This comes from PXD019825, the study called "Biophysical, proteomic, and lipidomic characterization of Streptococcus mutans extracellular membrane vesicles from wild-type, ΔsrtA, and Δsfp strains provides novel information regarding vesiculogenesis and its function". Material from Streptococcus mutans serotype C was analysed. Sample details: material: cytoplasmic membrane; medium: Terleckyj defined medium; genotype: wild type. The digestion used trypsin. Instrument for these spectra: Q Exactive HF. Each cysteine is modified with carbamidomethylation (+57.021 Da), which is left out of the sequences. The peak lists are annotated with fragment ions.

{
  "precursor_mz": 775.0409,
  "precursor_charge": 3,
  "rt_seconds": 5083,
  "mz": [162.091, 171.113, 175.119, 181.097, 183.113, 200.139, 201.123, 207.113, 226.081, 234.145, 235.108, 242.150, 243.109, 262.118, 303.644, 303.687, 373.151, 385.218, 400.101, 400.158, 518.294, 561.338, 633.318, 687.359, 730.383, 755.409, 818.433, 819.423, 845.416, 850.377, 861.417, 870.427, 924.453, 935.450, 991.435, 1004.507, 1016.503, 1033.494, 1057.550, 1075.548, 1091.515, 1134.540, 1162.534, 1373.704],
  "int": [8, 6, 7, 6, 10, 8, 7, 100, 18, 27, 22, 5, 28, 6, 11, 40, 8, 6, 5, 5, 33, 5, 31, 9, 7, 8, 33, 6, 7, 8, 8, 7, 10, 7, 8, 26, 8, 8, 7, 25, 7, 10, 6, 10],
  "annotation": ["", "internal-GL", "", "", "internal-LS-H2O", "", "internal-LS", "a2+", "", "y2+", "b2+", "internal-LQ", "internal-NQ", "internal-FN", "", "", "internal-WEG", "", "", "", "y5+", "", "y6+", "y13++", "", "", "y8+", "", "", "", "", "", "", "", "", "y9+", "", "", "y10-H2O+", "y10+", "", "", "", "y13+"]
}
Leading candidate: SFNQSAWEGLQAWGKDNGLSK (fairly high, 90%)
Calculated mass: 2322.1029 Da; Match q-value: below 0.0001; Protein: BMP family protein (lpp, Q4U3W7); Position in protein: 51-71; Measured neutral mass: 2322.101 Da